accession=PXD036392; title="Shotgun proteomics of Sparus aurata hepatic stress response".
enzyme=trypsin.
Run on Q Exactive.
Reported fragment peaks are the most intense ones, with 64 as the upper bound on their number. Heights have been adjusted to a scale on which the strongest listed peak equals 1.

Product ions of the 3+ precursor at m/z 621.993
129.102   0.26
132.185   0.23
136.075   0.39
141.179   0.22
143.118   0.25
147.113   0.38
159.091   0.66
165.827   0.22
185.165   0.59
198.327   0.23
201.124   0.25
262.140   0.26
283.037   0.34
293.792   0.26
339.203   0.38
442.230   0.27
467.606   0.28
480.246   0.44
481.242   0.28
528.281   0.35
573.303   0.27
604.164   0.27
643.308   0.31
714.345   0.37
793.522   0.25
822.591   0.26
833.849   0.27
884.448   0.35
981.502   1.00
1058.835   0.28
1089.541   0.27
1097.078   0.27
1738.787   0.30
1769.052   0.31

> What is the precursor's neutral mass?
1862.957 Da, found by subtracting 1.00728 from the m/z and multiplying the difference by 3.

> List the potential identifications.
#1 VLWENIQPGLAYAFDK - high

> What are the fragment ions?
129.102 y1-H2O; 136.075 immonium Y; 147.113 y1; 159.091 immonium W; 185.165 a2; 262.140 y2; 339.203 int(IQP); 480.246 y4; 528.281 b4; 573.303 int(PGLAYA); 643.308 y5; 714.345 y6; 884.448 y8; 981.502 y9